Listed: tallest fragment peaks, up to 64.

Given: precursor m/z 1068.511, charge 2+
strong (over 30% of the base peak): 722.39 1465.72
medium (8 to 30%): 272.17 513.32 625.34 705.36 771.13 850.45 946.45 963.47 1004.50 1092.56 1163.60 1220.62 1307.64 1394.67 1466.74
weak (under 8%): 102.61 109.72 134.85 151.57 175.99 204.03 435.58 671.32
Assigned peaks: y2 272.17, y5 625.34, b10 671.32, y6 722.39, y7 850.45, y10 1092.56, y11 1163.60, y12 1220.62, y13 1307.64, y14 1394.67, y15 1465.72
Best hit: GGGAASGGGVASSGAGGQQPPQQPR
Posterior probability: 90%
Competing matches: n/a
Share of listed intensity explained: 66%
Backbone bonds with an ion: 10 of 24
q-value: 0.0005
Measured neutral mass: 2135.007 Da

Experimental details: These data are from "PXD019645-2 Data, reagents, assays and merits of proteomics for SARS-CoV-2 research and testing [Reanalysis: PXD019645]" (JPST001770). Proteins were subjected to digestion with trypsin. Run on Orbitrap Fusion Lumos.